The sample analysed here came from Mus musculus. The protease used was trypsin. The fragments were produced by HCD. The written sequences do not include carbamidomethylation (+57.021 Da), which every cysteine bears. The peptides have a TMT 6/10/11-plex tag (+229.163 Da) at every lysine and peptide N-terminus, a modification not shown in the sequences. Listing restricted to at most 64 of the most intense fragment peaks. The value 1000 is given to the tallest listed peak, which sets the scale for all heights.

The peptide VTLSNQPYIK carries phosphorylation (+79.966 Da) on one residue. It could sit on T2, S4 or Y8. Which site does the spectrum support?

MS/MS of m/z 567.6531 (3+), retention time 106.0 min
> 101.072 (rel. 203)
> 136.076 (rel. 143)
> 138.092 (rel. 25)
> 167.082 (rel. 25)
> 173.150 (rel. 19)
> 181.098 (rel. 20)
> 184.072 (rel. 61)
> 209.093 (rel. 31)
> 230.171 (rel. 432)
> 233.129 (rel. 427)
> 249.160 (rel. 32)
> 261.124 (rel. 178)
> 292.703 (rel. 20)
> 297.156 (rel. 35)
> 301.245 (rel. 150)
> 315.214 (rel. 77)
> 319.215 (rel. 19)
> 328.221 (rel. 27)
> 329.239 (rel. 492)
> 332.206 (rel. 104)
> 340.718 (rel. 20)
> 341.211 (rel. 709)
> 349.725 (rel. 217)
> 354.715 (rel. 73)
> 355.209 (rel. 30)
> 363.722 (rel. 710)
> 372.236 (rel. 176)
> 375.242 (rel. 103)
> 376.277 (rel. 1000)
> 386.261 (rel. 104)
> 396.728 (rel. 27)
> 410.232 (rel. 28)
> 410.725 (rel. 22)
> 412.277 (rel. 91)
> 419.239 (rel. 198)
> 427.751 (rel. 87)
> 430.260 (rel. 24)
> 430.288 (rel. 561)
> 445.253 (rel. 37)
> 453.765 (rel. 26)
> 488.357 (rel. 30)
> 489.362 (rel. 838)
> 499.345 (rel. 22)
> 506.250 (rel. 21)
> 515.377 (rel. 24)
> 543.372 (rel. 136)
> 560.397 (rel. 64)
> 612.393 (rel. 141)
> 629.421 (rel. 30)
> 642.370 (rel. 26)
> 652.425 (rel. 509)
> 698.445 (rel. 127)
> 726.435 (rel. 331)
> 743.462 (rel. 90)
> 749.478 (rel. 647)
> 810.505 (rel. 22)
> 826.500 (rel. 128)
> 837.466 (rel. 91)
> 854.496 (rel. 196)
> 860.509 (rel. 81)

Supporting ion data: b2 at 430.288 and b3 at 543.372. Fit: S4, not T2. The ions y4++ at 375.242, y3 at 652.425 and y4 at 749.478 fit S4 and not Y8. With the modification at S4, the peptide reads VTLS[Phospho]NQPYIK.

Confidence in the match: 99%
Assignments: 376.277 = y1, 489.362 = y2, 749.478 = y4, 430.288 = b2, 652.425 = y3, 329.239 = b1, 230.171 = intact tag, 233.129 = PY-CO internal, 726.435 = b5-H3PO4, 101.072 = Q immonium, 854.496 = b6-H3PO4, 261.124 = PY internal, 301.245 = a1, 136.076 = Y immonium, 612.393 = b4-H3PO4, 543.372 = b3, 375.242 = y4++, 412.277 = b2-H2O, 860.509 = y5-NH3, 515.377 = a3